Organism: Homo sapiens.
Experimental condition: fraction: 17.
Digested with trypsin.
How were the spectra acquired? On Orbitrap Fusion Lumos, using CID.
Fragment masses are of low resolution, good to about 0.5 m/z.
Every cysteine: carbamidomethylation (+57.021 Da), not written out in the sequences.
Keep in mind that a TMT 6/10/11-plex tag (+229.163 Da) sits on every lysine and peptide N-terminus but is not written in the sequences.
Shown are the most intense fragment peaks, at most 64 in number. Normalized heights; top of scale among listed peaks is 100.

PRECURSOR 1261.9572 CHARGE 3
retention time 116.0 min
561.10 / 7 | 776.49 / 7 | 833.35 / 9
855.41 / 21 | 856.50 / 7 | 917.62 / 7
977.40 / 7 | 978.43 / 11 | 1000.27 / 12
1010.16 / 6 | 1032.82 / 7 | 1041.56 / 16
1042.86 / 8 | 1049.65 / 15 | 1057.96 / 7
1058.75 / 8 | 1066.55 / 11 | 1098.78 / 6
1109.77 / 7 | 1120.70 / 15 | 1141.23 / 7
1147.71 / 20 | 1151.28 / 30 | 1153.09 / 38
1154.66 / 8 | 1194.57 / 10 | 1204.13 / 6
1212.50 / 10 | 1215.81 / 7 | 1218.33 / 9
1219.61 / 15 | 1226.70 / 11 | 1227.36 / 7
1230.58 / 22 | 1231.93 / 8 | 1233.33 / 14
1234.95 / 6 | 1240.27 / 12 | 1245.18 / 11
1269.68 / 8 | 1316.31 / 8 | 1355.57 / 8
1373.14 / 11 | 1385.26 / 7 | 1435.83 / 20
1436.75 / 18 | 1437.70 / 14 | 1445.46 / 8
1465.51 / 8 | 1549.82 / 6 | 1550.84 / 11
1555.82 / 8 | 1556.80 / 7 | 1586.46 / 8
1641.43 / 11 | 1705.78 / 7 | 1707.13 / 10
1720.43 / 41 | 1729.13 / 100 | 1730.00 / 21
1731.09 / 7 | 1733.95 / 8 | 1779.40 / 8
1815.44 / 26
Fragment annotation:
- y8, 1049.65
- y9, 1120.70
- y9++, 561.10
- y12, 1435.83
- y13, 1549.82
- y17++, 1057.96
- y24++, 1465.51
- y24+++, 977.40
- b7, 855.41
- b8, 1041.56
- b9, 1154.66
- b13, 1555.82
- b7 isotope, 856.50
- y12 isotope, 1436.75
- b13 isotope, 1556.80
Ranked matches: {"VPSSPSAWLNSEANYCELNPAFATGCGR[Methyl]GAK": 0.35}
Observed mass: 3782.850 Da